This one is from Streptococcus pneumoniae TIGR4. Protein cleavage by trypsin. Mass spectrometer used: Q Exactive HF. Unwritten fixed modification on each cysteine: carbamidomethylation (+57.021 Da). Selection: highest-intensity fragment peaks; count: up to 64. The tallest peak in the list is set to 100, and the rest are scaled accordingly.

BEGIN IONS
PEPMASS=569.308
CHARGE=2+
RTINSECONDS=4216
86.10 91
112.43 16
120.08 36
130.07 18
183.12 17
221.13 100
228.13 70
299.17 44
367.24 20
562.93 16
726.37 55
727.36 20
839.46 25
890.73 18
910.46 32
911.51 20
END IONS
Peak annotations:
  86.10 imm(L/I)
  228.13 b2
  299.17 b3
  726.37 y6
  839.46 y7
Possible identities:
#1 LNALSYMGIR: 0.90
Modified residues: none | Elemental formula: C50H84N14O14S | Theoretical neutral mass: 1136.6012 Da | Bond coverage: 3 of 9 | Source protein: Polysaccharide biosynthesis protein (SP_1272, A0A0H2UQB0) | Location: 6-15 | Taxon: Streptococcus pneumoniae | Observed mass: 1136.601 Da | Order not shown by the fragments: L1-N2, S5-R10